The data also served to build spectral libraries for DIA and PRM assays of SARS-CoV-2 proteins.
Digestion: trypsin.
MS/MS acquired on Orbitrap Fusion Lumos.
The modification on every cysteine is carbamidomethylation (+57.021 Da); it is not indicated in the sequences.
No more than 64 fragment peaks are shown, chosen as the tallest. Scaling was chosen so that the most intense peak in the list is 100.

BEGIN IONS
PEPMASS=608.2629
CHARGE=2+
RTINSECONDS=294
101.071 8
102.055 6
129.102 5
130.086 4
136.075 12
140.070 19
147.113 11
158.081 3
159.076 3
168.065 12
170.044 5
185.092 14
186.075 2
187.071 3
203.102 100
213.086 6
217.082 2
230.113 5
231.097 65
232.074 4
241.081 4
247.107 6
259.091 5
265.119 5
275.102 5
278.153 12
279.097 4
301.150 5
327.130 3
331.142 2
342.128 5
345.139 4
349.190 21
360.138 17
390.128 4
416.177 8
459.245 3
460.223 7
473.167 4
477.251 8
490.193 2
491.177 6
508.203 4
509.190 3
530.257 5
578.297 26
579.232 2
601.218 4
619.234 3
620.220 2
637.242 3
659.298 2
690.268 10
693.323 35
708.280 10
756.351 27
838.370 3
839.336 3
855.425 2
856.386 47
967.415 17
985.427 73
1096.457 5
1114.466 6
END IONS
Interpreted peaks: y1 +K = 147.113; y2 +M = 278.153; y3 +A = 349.190; y4 +Q = 477.251; y5 +T = 578.297; y6 +D = 693.323; y7 +Y = 856.386; y8 +E = 985.427; y9 +E = 1114.466; b2 +TE = 231.097; b3 +E = 360.138; y1-H2O = 129.102; y1-NH3 = 130.086; y4-NH3 = 460.223; y7-H2O = 838.370; y8-H2O = 967.415; y9-H2O = 1096.457; b2-H2O = 213.086; b3-H2O = 342.128; b5-H2O = 620.220; a2 = 203.102; int DT = 217.082; int TQ = 230.113; int EE-H2O = 241.081; int EE = 259.091; int YD = 279.097; int TQA = 301.150; int DTQ-H2O = 327.130; int QAM = 331.142; int DTQ = 345.139; int DTQA = 416.177; int YDTQ = 508.203; int EYDT = 509.190; Imm-Q = 101.071; Imm-E = 102.055; Imm-Y = 136.075
Best candidate: TEEYDTQAMK
Reliability: high
Elemental formula: C50H78N12O21S
Precursor mass error: -1.0 ppm
Share of listed intensity explained: 76%
Cleavages seen: 9 of 9
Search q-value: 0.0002